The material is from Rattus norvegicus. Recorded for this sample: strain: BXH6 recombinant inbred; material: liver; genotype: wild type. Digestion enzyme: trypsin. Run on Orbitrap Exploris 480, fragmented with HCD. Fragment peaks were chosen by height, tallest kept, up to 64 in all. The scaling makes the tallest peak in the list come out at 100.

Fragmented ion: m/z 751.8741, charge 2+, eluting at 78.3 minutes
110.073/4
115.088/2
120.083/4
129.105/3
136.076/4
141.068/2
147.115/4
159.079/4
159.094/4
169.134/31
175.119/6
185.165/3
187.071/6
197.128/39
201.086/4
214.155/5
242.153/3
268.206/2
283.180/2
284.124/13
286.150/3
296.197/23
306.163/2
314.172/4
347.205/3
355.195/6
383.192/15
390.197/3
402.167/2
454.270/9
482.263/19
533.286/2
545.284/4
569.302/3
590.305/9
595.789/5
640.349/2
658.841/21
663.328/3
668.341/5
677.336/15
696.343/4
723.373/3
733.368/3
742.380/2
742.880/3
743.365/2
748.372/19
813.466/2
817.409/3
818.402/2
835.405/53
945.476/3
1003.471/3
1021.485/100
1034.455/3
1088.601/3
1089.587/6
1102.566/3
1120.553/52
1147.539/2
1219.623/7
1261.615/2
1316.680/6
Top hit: GEPVVWSASGWTAR
P(correct): 0.99
Alternatives: none found
Modifications: none
Elemental formula: C68H99N19O20
Monoisotopic mass: 1501.7314 Da
Precursor error: +1.5 ppm
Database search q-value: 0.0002
From protein: Peptide deformylase (Pdf, F1LVY9)
Species: Rattus norvegicus
Observed mass: 1501.734 Da
Annotated peaks:
m/z 1021.485: y9
m/z 835.405: y8
m/z 1120.553: y10
m/z 197.128: internal-PV
m/z 169.134: internal-PV-CO
m/z 296.197: internal-PVV
m/z 658.841: y12^2
m/z 748.372: y7
m/z 482.263: b5
m/z 383.192: b4
m/z 677.336: y6
m/z 284.124: b3
m/z 454.270: a5
m/z 590.305: y5
m/z 1219.623: y11
m/z 187.071: b2
m/z 175.119: y1
m/z 1316.680: y12
m/z 355.195: a4
m/z 668.341: b6
m/z 159.079: a2
m/z 159.094: immonium W
m/z 1003.471: y9-H2O
m/z 347.205: y3
m/z 533.286: y4
m/z 743.365: parent-NH3^2
m/z 640.349: a6